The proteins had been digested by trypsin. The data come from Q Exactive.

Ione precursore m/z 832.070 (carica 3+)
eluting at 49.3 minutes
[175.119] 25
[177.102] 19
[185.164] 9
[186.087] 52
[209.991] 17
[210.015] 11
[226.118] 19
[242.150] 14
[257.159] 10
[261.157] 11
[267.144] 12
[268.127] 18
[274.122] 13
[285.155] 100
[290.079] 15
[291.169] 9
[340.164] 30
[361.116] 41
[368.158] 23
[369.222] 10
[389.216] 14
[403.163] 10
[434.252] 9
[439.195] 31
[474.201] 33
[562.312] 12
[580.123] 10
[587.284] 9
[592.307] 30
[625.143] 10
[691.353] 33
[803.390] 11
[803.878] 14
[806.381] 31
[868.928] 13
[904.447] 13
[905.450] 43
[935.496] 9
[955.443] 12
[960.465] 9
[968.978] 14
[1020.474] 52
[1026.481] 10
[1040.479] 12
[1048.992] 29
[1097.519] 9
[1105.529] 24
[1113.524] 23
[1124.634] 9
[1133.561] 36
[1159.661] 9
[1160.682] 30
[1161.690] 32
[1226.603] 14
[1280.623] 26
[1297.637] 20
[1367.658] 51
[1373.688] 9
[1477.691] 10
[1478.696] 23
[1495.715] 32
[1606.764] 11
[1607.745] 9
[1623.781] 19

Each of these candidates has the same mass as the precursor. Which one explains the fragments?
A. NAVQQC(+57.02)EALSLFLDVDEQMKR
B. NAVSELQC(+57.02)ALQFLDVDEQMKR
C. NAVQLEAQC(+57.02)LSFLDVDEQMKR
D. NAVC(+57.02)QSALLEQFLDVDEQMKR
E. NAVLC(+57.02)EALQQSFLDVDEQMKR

NAVLC(+57.02)EALQQSFLDVDEQMKR, labeled E. Matched b and y ions per candidate: 12 for A, 12 for B, 13 for C, 12 for D and 19 for E.

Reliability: 99%
Explained peaks:
  175.119 y1
  186.087 b2
  242.150 int(LQ)
  257.159 a3
  261.157 int(FL)
  267.144 b3-18
  268.127 b3-17
  274.122 int(LC(+57.02))
  285.155 b3
  290.079 int(C(+57.02)E)
  361.116 int(C(+57.02)EA)
  403.163 int(LC(+57.02)E)
  434.252 y3
  474.201 int(LC(+57.02)EA)
  562.312 y4
  691.353 y5
  803.390 y13-18^2
  803.878 y13-17^2
  806.381 y6
  868.928 y14^2
  904.447 y15^2
  905.450 y7
  960.465 y16-17^2
  968.978 y16^2
  1020.474 y8
  1040.479 y17-17^2
  1048.992 y17^2
  1105.529 y18^2
  1133.561 y9
  1280.623 y10
  1367.658 y11
  1478.696 y12-17
  1495.715 y12
  1606.764 y13-17
  1623.781 y13